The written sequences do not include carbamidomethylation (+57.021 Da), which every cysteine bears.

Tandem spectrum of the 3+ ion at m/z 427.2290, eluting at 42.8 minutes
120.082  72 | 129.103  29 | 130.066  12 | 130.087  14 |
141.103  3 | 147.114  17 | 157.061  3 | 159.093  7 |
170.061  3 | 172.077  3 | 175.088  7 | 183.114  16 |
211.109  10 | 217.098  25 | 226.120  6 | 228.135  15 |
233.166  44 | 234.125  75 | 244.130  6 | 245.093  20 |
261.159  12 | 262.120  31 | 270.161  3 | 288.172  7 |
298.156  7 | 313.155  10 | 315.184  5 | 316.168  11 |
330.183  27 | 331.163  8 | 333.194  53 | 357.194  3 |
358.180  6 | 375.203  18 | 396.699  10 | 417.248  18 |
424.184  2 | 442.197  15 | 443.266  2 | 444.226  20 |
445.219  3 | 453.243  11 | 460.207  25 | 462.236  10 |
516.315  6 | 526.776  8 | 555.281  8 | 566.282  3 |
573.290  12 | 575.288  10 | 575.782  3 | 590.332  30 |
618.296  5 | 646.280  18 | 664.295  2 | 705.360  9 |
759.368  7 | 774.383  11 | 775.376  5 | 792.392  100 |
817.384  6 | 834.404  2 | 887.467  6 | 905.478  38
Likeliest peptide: INFISDKEWK (0.99)
PTMs: none; Elemental formula: C60H90N14O17; Monoisotopic mass: 1278.6608 Da; Share of listed intensity explained: 74%; Bond coverage: 8 of 9; Source protein: Thioredoxin-related transmembrane protein 1 (TMX1, Q9H3N1); Observed mass: 1278.665 Da; Stretches of unproven order: I1-N2
Labelled peaks: immonium F (120.08), y1-H2O+ (129.10), y1-NH3+ (130.09), y1+ (147.11), immonium W (159.09), b2-NH3+ (211.11), b2+ (228.14), internal FI-CO (233.17), internal NF-CO (234.13), internal DK (244.13), internal FI (261.16), internal NF (262.12), internal SDK-H2O (313.16), y2-H2O+ (315.18), y2-NH3+ (316.17), internal SDK (331.16), y2+ (333.19), b3-H2O+ (357.19), b3-NH3+ (358.18), b3+ (375.20), y6++ (396.70), y3-H2O+ (444.23), y7++ (453.24), internal SDKE (460.21), y3+ (462.24), y8++ (526.78), y9-NH3++ (575.29), y4+ (590.33), y5+ (705.36), y6-H2O+ (774.38), y6+ (792.39), y7-H2O+ (887.47), y7+ (905.48)

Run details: The sample was sourced from Homo sapiens. Which fragmentation method? HCD.